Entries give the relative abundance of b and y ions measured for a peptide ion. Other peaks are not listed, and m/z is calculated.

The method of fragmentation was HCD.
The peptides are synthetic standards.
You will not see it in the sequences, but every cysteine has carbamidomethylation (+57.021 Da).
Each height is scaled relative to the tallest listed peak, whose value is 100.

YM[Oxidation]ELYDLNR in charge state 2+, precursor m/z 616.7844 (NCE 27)
mz:175.12, rel:6, label:y1
mz:289.16, rel:8, label:y2
mz:311.11, rel:61, label:b2
mz:340.67, rel:1, label:y5²⁺
mz:397.21, rel:1, label:y6²⁺
mz:402.25, rel:22, label:y3
mz:440.15, rel:41, label:b3
mz:461.74, rel:1, label:y7²⁺
mz:517.27, rel:29, label:y4
mz:535.25, rel:20, label:y8²⁺
mz:553.23, rel:15, label:b4
mz:680.34, rel:64, label:y5
mz:716.30, rel:2, label:b5
mz:793.42, rel:36, label:y6
mz:831.32, rel:1, label:b6
mz:922.46, rel:100, label:y7
mz:944.41, rel:1, label:b7
mz:1058.45, rel:1, label:b8
mz:1069.50, rel:7, label:y8

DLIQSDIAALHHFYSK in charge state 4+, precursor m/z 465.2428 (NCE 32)
mz:147.11, rel:55, label:y1
mz:229.12, rel:77, label:b2
mz:234.14, rel:35, label:y2
mz:342.20, rel:18, label:b3
mz:397.21, rel:20, label:y3
mz:409.70, rel:39, label:y6²⁺
mz:466.24, rel:81, label:y7²⁺
mz:501.76, rel:51, label:y8²⁺
mz:537.28, rel:100, label:y9²⁺
mz:544.28, rel:39, label:y4
mz:593.82, rel:17, label:y10²⁺
mz:681.34, rel:53, label:y5
mz:694.85, rel:32, label:y12²⁺
mz:758.88, rel:14, label:y13²⁺
mz:818.39, rel:40, label:y6
mz:1002.52, rel:13, label:y8
mz:1073.55, rel:14, label:y9

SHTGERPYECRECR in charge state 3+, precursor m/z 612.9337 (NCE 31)
mz:175.12, rel:8, label:y1
mz:225.10, rel:68, label:b2
mz:326.15, rel:10, label:b3
mz:335.15, rel:37, label:y2
mz:390.67, rel:100, label:y5²⁺
mz:464.19, rel:4, label:y3
mz:512.21, rel:6, label:b5
mz:585.24, rel:11, label:y8²⁺
mz:663.30, rel:9, label:y9²⁺
mz:668.31, rel:6, label:b6
mz:687.30, rel:5, label:b11²⁺
mz:751.83, rel:39, label:b12²⁺
mz:756.33, rel:8, label:y11²⁺
mz:806.85, rel:33, label:y12²⁺
mz:1057.47, rel:39, label:b9

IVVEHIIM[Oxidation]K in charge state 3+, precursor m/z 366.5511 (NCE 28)
mz:147.11, rel:48, label:y1
mz:213.16, rel:37, label:b2
mz:294.15, rel:45, label:y2
mz:329.19, rel:100, label:y5²⁺
mz:393.71, rel:45, label:y6²⁺
mz:407.23, rel:49, label:y3
mz:443.25, rel:83, label:y7²⁺
mz:492.78, rel:58, label:y8²⁺
mz:520.32, rel:41, label:y4
mz:578.33, rel:25, label:b5
mz:657.38, rel:55, label:y5
mz:691.41, rel:8, label:b6
mz:786.42, rel:51, label:y6
mz:885.49, rel:12, label:y7

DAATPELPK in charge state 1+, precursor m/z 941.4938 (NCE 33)
mz:147.11, rel:10, label:y1
mz:187.07, rel:14, label:b2
mz:244.17, rel:97, label:y2
mz:258.11, rel:38, label:b3
mz:357.25, rel:38, label:y3
mz:359.16, rel:75, label:b4
mz:456.21, rel:6, label:b5
mz:486.29, rel:3, label:y4
mz:583.34, rel:100, label:y5
mz:585.25, rel:23, label:b6
mz:684.39, rel:10, label:y6
mz:698.34, rel:22, label:b7
mz:755.43, rel:3, label:y7
mz:795.39, rel:1, label:b8
mz:826.47, rel:7, label:y8

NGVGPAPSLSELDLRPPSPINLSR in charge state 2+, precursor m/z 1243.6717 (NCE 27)
mz:172.07, rel:1, label:b2
mz:175.12, rel:6, label:y1
mz:699.41, rel:4, label:y6
mz:739.43, rel:4, label:y13²⁺
mz:880.45, rel:4, label:b10
mz:980.55, rel:22, label:y9
mz:996.05, rel:5, label:y18²⁺
mz:1009.49, rel:4, label:b11
mz:1108.61, rel:5, label:y21²⁺
mz:1158.14, rel:5, label:y22²⁺
mz:1237.61, rel:70, label:b13
mz:1249.74, rel:100, label:y11
mz:1477.85, rel:6, label:y13
mz:1506.79, rel:8, label:b15
mz:1787.93, rel:3, label:b18

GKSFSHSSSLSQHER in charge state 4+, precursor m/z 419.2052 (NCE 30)
mz:175.12, rel:43, label:y1
mz:186.12, rel:40, label:b2
mz:221.11, rel:42, label:y3²⁺
mz:304.16, rel:65, label:y2
mz:328.66, rel:30, label:y5²⁺
mz:385.20, rel:24, label:y6²⁺
mz:418.87, rel:29, label:y11³⁺
mz:420.22, rel:75, label:b4
mz:441.22, rel:87, label:y3
mz:472.23, rel:37, label:y8²⁺
mz:496.90, rel:100, label:y13³⁺
mz:515.75, rel:60, label:y9²⁺
mz:569.28, rel:22, label:y4
mz:627.79, rel:37, label:y11²⁺
mz:656.31, rel:79, label:y5
mz:856.43, rel:24, label:y7
mz:1030.49, rel:22, label:y9

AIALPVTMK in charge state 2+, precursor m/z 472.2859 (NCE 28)
mz:147.11, rel:7, label:y1
mz:185.13, rel:39, label:b2
mz:256.17, rel:28, label:b3
mz:278.15, rel:2, label:y2
mz:288.16, rel:5, label:y5²⁺
mz:344.71, rel:1, label:y6²⁺
mz:379.20, rel:10, label:y3
mz:575.32, rel:64, label:y5
mz:688.41, rel:18, label:y6
mz:759.44, rel:100, label:y7
mz:872.53, rel:1, label:y8

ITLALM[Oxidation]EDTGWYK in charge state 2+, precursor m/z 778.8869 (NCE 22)
mz:147.11, rel:12, label:y1
mz:215.14, rel:24, label:b2
mz:310.18, rel:29, label:y2
mz:328.22, rel:13, label:b3
mz:399.26, rel:44, label:b4
mz:496.26, rel:6, label:y3
mz:512.34, rel:15, label:b5
mz:523.22, rel:1, label:y8²⁺
mz:553.28, rel:10, label:y4
mz:579.76, rel:12, label:y9²⁺
mz:615.28, rel:10, label:y10²⁺
mz:654.32, rel:14, label:y5
mz:659.38, rel:9, label:b6
mz:671.82, rel:100, label:y11²⁺
mz:722.34, rel:29, label:y12²⁺
mz:769.35, rel:16, label:y6
mz:788.42, rel:5, label:b7
mz:898.39, rel:30, label:y7
mz:903.45, rel:7, label:b8
mz:1004.50, rel:4, label:b9
mz:1045.43, rel:66, label:y8
mz:1061.52, rel:3, label:b10
mz:1158.51, rel:62, label:y9
mz:1229.55, rel:58, label:y10
mz:1247.60, rel:13, label:b11
mz:1342.63, rel:27, label:y11
mz:1410.66, rel:6, label:b12
mz:1443.68, rel:5, label:y12

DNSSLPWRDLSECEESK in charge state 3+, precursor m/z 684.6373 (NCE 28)
mz:147.11, rel:5, label:y1
mz:230.08, rel:18, label:b2
mz:234.14, rel:11, label:y2
mz:317.11, rel:4, label:b3
mz:363.19, rel:2, label:y3
mz:404.14, rel:2, label:b4
mz:492.23, rel:1, label:y4
mz:626.78, rel:2, label:y10²⁺
mz:652.26, rel:5, label:y5
mz:719.82, rel:3, label:y11²⁺
mz:768.34, rel:100, label:y12²⁺
mz:781.30, rel:2, label:y6
mz:824.89, rel:15, label:y13²⁺
mz:868.40, rel:21, label:y14²⁺
mz:911.92, rel:31, label:y15²⁺
mz:968.94, rel:1, label:y16²⁺
mz:981.42, rel:1, label:y8
mz:1071.49, rel:1, label:b9
mz:1096.45, rel:1, label:y9
mz:1535.68, rel:1, label:y12

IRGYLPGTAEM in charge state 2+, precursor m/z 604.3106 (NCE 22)
mz:150.06, rel:17, label:y1
mz:279.10, rel:18, label:y2
mz:350.14, rel:7, label:y3
mz:429.75, rel:9, label:b8²⁺
mz:465.26, rel:20, label:b9²⁺
mz:490.28, rel:4, label:b4
mz:529.79, rel:41, label:b10²⁺
mz:603.36, rel:100, label:b5
mz:605.26, rel:75, label:y6
mz:700.41, rel:2, label:b6
mz:718.34, rel:3, label:y7
mz:757.44, rel:6, label:b7
mz:858.48, rel:26, label:b8
mz:929.52, rel:54, label:b9
mz:1058.56, rel:33, label:b10